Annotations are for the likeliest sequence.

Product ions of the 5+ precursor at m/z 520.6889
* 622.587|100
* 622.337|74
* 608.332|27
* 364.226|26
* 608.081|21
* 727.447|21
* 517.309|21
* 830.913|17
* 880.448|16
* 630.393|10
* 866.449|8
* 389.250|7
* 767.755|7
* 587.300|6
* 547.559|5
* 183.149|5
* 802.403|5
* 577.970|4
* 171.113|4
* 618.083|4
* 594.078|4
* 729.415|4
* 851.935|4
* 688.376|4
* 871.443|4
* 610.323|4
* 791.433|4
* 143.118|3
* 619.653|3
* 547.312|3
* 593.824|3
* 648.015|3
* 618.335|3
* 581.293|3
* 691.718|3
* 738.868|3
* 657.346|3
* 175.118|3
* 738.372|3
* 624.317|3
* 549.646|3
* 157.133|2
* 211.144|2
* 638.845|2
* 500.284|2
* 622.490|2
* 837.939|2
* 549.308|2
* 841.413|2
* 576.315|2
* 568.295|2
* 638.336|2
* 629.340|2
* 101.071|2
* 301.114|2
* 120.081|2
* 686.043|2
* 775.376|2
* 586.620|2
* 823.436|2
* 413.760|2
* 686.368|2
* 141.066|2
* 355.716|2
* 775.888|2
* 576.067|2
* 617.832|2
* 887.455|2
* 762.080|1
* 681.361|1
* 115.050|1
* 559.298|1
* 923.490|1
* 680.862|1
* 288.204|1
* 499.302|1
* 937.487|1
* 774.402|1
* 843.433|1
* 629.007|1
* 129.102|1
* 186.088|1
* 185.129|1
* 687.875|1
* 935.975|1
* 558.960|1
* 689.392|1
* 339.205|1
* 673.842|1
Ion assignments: 364.226 y6++; 727.447 y6+; 517.309 y4+; 630.393 y5+; 389.250 y3+; 767.755 y19+++; 171.113 b2+; 729.415 y18+++; 791.433 y20+++; 143.118 a2+; 691.718 y17+++; 657.346 b18+++; 175.118 y1+; 549.646 y13+++ 13C; 500.284 y4-NH3+; 549.308 y13+++; 101.071 imm(Q); 301.114 internal-GGAD; 413.760 y7++; 355.716 y6-NH3++; 887.455 b16++; 288.204 y2+; 499.302 y4-H2O+; 186.088 internal-GGA; 339.205 internal-PLQ
Peptide: LGGADIARAEWYREGKVPLQTLR 0.99
Modified residues: none
Chemical formula: C116H187N35O33
Calculated mass: 2598.4031 Da
Matched intensity: 25%
Bonds covered: 13 of 22
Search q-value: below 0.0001
Source protein: Small ribosomal subunit protein uS3 (rpsC, B2UMT3)
Taxon: Akkermansia muciniphila

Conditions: The sample analysed here came from Akkermansia muciniphila ATCC BAA-835. Cell pellets lysed by sonication in Tris buffer, proteins reduced, alkylated and trypsin digested; peptides analysed by nanoLC-MS/MS on an nLC1000 with an Orbitrap Exploris 480. The sample: strain: MucT (ATCC BAA-835); material: cells; medium: basal medium; treatment: vehicle control; time: 21 h. Peptides were generated by digestion with trypsin. Spectra were recorded on Orbitrap Exploris 480 using HCD fragmentation.